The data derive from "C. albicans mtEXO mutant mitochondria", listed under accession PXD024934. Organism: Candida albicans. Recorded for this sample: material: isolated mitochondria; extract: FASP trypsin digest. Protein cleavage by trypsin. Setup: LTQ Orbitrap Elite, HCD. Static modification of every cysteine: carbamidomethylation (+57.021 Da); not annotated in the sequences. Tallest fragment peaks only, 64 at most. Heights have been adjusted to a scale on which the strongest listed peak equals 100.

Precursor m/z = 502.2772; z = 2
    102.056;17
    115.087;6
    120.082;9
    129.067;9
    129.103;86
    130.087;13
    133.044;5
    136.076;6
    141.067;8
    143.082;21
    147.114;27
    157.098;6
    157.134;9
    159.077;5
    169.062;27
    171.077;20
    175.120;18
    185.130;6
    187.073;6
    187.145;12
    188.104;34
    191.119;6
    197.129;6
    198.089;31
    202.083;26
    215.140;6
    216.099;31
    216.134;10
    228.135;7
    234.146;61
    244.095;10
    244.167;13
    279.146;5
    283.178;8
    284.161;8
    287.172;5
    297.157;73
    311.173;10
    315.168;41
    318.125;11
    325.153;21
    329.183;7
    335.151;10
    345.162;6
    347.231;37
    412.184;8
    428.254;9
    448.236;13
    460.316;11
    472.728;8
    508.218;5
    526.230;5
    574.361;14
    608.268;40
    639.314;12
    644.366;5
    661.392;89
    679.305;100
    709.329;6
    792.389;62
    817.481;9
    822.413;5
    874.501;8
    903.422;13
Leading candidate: EGGVSNIISK 0.99
Elemental formula: C42H74N12O16
Mass error: +5.2 ppm
Share of listed intensity explained: 52%
Bond coverage: 9 of 9
Protein: Succinate dehydrogenase [ubiquinone] cytochrome b small subunit (CAALFM_C103940WA, A0A1D8PD61)
Species: Candida albicans
Neutral mass: 1002.540 Da
Order not fixed by the main ion series: none
What each peak is: 102.056 a1, 129.103 y1-18, 130.087 y1-17, 147.114 y1, 159.077 a2, 169.062 b2-18, 187.073 b2, 216.099 a3, 216.134 y2-18, 234.146 y2, 244.095 b3, 297.157 internal SNI-18, 315.168 internal SNI, 325.153 b4-18, 347.231 y3, 412.184 b5-18, 428.254 internal SNII, 460.316 y4, 526.230 b6-18, 574.361 y5, 639.314 b7-18, 644.366 y6-17, 661.392 y6, 817.481 y8, 874.501 y9